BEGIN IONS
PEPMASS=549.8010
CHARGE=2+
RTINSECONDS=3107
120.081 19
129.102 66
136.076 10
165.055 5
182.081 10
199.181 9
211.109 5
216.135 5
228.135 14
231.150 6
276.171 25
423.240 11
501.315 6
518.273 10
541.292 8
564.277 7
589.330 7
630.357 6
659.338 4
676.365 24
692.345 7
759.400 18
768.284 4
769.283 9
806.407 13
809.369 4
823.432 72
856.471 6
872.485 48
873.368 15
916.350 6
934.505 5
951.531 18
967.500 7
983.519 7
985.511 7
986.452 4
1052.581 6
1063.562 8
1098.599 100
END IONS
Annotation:
y5	589.330
y6 +S	676.365
y7 +F	823.432
y8 +K	951.531
b2 +FK	276.171
b3 +F	423.240
b8	967.500
y6-NH3	659.338
y7-NH3	806.407
y8-NH3	934.505
precursor-NH3(2+)	541.292
precursor	1098.599
imm(F)	120.081
ID: FKFSSKNQL
Conf.: secure
Other contenders: none close
Theoretical neutral mass: 1097.5869 Da
Error: +0.5 ppm
Explained intensity: 50%
Bonds covered: 5 of 8
Protein's organism: Homo sapiens
Probably co-isolated: VQIEEVRQV/2 at m/z 550.31, with b2 228.135, y4 501.315, y5 630.357, y6 759.400, y7 872.485

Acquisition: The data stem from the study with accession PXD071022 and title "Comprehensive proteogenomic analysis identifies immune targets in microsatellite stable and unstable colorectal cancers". Organism(s): Homo sapiens. The sample: material: primary tumor tissue (colon); clinical group: colorectal adenocarcinoma; extract: HLA class I peptides (W6/32 immunoprecipitation). Protease: none. Measurements were performed with Orbitrap Ascend as the instrument.